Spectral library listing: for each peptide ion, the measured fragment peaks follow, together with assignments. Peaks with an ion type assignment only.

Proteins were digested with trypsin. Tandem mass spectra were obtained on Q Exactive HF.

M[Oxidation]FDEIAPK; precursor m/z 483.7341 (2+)
(70.0658) 56 imm P;
(84.0450) 4 imm E-H2O;
(84.0811) 28 imm K-NH3;
(86.0970) 94 imm L/I;
(88.0400) 3 imm D;
(102.0549) 7 imm E;
(104.0534) 5 imm M;
(120.0808) 21 imm F;
(129.1025) 28 y1-H2O;
(130.0862) 14 y1-NH3;
(147.1127) 37 y1;
(226.1557) 24 y2-H2O;
(244.1651) 100 y2;
(267.1161) 23 a2;
(295.1107) 5 b2;
(315.2027) 19 y3;
(451.7360) 14 p-CH4SO²⁺;
(475.1801) 5 b4-CH4SO;
(557.3267) 5 y5;
(588.2598) 5 b5-CH4SO;
(659.3022) 14 b6-CH4SO;
(672.3547) 8 y6
Match confidence: 99%

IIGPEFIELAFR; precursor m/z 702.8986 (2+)
(120.0807) 43 imm F;
(155.0812) 41 GP internal;
(175.1186) 24 y1;
(199.1799) 65 a2;
(227.1007) 15 PE internal;
(284.1222) 22 GPE internal;
(506.3077) 11 y4;
(635.3494) 25 y5;
(748.4362) 42 y6;
(895.5021) 48 y7;
(1024.5450) 15 y8;
(1025.5646) 14 y8 iso1;
(1178.6199) 100 y10;
(1179.6089) 22 y10 iso1
Match confidence: 99%

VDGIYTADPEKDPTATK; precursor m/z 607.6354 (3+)
(129.1021) 41 y1-H2O;
(130.0862) 23 y1-NH3;
(136.0757) 78 imm Y;
(143.1176) 47 GI-CO internal;
(147.1128) 33 y1;
(171.1123) 21 GI internal;
(173.0919) 7 TA internal;
(187.1074) 50 a2;
(199.1075) 8 PT internal;
(215.1031) 55 b2;
(227.1015) 20 PE internal;
(230.1482) 7 y2-H2O;
(237.1225) 27 YT-CO internal;
(240.1336) 18 EK-H2O internal;
(247.1072) 16 YT-H2O internal;
(248.1588) 23 y2;
(258.1435) 16 EK internal;
(265.1186) 30 YT internal;
(272.1241) 60 b3;
(286.1382) 22 DGI internal;
(288.1174) 8 TAD internal;
(319.1961) 7 y3;
(371.1898) 6 PTAT internal;
(451.1819) 9 YTAD internal;
(470.2229) 29 DPEK internal;
(493.7590) 34 y9²⁺;
(517.2985) 100 y5;
(551.2767) 13 y10²⁺;
(586.7904) 7 y11²⁺;
(632.3208) 17 y6;
(637.3154) 18 y12²⁺;
(718.8433) 22 y13²⁺;
(760.4117) 8 y7;
(986.5110) 78 y9;
(1101.5433) 15 y10;
(1172.5822) 13 y11
Match confidence: 99%

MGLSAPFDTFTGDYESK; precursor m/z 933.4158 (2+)
(129.1026) 32 y1-H2O;
(136.0760) 37 imm Y;
(147.1132) 11 y1;
(189.0692) 50 b2;
(234.1433) 29 y2;
(302.1506) 27 b3;
(360.1544) 46 PFD internal;
(526.2499) 28 y4;
(698.2983) 36 y6;
(799.3470) 27 y7;
(946.4195) 29 y8;
(1047.4532) 16 y9;
(1162.4778) 31 y10;
(1388.5884) 10 y12-H2O;
(1406.6133) 100 y12
Match confidence: 99%